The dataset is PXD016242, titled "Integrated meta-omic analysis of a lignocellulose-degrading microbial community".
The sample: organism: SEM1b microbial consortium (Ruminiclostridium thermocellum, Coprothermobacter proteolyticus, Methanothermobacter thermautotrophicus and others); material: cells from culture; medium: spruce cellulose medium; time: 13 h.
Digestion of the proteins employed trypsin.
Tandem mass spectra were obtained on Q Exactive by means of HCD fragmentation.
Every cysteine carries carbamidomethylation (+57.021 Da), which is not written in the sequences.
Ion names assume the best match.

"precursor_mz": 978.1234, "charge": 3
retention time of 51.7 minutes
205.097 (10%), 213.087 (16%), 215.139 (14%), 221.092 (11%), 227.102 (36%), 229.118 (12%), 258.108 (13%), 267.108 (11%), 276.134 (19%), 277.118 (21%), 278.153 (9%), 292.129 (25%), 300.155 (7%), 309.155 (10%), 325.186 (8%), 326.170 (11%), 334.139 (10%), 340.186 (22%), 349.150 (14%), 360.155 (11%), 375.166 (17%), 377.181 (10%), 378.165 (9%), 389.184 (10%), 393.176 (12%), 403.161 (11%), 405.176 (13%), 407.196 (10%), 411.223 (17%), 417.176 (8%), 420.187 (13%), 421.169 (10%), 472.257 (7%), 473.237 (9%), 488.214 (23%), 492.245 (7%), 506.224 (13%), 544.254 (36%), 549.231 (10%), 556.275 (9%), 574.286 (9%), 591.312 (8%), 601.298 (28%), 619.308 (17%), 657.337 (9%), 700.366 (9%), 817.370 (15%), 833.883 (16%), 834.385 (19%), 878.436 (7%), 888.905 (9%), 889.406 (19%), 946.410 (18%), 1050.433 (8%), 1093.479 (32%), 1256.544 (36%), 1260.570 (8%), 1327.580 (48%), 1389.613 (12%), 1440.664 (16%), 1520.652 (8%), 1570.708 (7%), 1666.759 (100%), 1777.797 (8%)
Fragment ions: {"1666.76": "y13", "1327.58": "y10", "227.10": "PE internal", "1256.54": "y9", "544.25": "y4", "1093.48": "y8", "601.30": "b6-H2O", "292.13": "YQ internal", "488.21": "b5-H2O", "340.19": "PEI internal", "277.12": "FE internal", "276.13": "b3", "834.39": "y13++ iso1", "889.41": "y14-NH3++", "946.41": "y7", "619.31": "b6", "411.22": "PEIA internal", "833.88": "y13++", "1440.66": "y11", "817.37": "y6", "349.15": "GYQ internal", "215.14": "TL internal", "258.11": "EAG internal", "420.19": "AGYQ internal", "506.22": "b5", "405.18": "b4", "229.12": "VE internal", "221.09": "GY internal", "403.16": "ECI internal", "360.16": "FET-H2O internal", "267.11": "HE internal", "205.10": "GF internal", "421.17": "EAGY internal", "407.20": "y3", "334.14": "GFE internal", "389.18": "y3-H2O", "377.18": "a4", "700.37": "b7-H2O", "574.29": "PEIAY internal", "278.15": "y2", "657.34": "y5", "378.17": "FET internal", "888.91": "y14-H2O++", "591.31": "a6", "1777.80": "y14-NH3", "300.16": "VEA internal"}
Best match: AGFETLVEAGYQPEIAYFECIHEMK (0.99)
Modifications: only the fixed ones
Calculated mass: 2931.3459 Da
Bond coverage: 15 of 24
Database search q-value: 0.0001
Taxon: Acetivibrio thermocellus